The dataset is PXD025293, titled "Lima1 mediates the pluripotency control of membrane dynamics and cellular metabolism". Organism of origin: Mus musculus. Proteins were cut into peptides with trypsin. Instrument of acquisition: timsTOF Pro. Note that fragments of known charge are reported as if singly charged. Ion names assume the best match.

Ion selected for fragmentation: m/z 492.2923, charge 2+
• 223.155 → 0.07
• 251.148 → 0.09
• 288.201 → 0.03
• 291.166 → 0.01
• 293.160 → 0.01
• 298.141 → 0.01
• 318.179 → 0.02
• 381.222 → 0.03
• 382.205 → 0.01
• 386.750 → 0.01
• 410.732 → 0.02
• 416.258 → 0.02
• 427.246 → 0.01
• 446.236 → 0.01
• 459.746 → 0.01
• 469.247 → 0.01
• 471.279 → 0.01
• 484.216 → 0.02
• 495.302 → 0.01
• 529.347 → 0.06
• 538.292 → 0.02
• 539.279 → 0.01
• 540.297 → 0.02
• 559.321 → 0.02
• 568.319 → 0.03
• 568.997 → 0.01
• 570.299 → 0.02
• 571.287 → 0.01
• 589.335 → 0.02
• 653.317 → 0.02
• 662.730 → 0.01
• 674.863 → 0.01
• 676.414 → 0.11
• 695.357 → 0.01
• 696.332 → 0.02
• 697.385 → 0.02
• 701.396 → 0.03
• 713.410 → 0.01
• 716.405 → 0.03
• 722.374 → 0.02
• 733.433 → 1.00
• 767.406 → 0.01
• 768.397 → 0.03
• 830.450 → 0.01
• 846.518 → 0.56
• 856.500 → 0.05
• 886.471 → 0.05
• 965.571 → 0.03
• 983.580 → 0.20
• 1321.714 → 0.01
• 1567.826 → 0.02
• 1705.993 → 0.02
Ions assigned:
m/z 288.201: y2 +IR
m/z 416.258: y3 +Q
m/z 529.347: y4 +I
m/z 676.414: y5 +F
m/z 733.433: y6 +G
m/z 846.518: y7 +L
m/z 251.148: b2 +HL
m/z 568.319: b5 +GFI
m/z 716.405: y6-NH3
m/z 223.155: a2
m/z 983.580: precursor
m/z 318.179: LGF internal
m/z 446.236: GFIQ internal
Shortlist: {"HLGFIQIR": "99%"}
Modified residues: none
Formula: C46H74N14O10
Error: -1.2 ppm
Backbone bonds with an ion: 6 of 7
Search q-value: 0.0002
Protein match: Putative RNA-binding protein Luc7-like 1 (Luc7l, Q9CYI4)
Protein positions: 215-222
Organism: Mus musculus
Observed mass: 982.570 Da
Cleavage: one end was not made by the enzyme
Residues the ladder does not order: I7-R8